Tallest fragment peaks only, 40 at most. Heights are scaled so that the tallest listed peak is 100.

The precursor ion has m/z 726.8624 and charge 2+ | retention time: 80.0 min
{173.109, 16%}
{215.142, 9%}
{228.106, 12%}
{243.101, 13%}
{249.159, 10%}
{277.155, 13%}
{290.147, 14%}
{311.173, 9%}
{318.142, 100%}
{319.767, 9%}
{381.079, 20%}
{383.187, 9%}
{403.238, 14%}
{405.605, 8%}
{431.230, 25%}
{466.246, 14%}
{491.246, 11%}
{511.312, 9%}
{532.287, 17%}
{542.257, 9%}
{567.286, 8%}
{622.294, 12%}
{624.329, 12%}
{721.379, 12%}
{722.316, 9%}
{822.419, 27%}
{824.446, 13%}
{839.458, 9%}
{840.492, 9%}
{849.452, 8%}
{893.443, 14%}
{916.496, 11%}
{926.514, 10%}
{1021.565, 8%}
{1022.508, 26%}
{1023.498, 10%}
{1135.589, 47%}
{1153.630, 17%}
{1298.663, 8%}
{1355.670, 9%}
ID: PGYLEATVNWFR [99%]
Modifications: none; Formula: C69H97N17O18; Precursor error: -6.5 ppm; Cleavages seen: 6 of 11; Protein: inorganic diphosphatase (Ppa2, D4A830); Protein positions: 223-234; Species: Rattus norvegicus; Measured neutral mass: 1451.710 Da
Fragment ions: internal-YL-28 249.16, internal-YL 277.16, a3 290.15, b3 318.14, b4 431.23, y3-17 491.25, b5-18 542.26, y5 721.38, y6 822.42, y8 1022.51, y9 1135.59, y10 1298.66, y11 1355.67

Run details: Sample from Rattus norvegicus. Conditions of this sample: strain: Sprague-Dawley; material: liver tissue. The digest was prepared with trypsin. These spectra were measured on impact II.